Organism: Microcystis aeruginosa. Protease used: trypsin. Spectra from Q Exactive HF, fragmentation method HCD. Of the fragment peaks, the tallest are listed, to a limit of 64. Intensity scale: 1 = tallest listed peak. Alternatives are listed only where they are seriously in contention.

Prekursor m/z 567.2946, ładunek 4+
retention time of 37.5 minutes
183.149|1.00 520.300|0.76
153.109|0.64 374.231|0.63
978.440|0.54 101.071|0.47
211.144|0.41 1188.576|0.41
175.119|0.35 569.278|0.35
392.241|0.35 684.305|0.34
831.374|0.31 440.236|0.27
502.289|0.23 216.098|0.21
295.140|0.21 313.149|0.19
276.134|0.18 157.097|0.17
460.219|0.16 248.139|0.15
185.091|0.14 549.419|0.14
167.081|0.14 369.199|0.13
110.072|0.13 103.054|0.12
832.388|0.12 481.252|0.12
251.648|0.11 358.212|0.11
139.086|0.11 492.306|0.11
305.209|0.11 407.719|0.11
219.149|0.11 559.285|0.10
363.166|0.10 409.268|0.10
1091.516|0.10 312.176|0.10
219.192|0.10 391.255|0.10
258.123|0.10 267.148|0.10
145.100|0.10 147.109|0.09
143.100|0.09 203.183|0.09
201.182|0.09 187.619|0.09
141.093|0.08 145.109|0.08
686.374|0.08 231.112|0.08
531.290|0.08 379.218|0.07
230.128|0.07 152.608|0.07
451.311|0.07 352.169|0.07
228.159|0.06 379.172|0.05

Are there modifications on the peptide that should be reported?
The answer is yes: an iTRAQ 8-plex tag on the N-terminus.

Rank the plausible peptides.
[iTRAQ8plex]-SQPSQFVPIFFDEAGHR
Estimated confidence: almost certain

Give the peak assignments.
520.300	b2
978.440	y8
101.071	Q immonium
1188.576	y10
175.119	y1
569.278	y5
392.241	b1
684.305	y6
831.374	y7
440.236	y4
502.289	b2-H2O
295.140	int(QPS-H2O)
313.149	int(QPS)
276.134	y5-H2O++
460.219	int(PSQF)
369.199	y3
110.072	H immonium
358.212	int(PIF)
492.306	a2
305.209	whole tag
559.285	int(PSQFV)
363.166	int(SQF)
1091.516	y9
312.176	y2
686.374	b4-H2O
352.169	y3-NH3

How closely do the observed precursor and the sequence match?
The calculated m/z equals 567.2944; accordingly, the error equals +0.3 ppm.

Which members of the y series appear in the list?
y1, y2, y3, y4, y5, y6, y7, y8, y9 and y10.

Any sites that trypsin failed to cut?
None present.

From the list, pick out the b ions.
b1 and b2.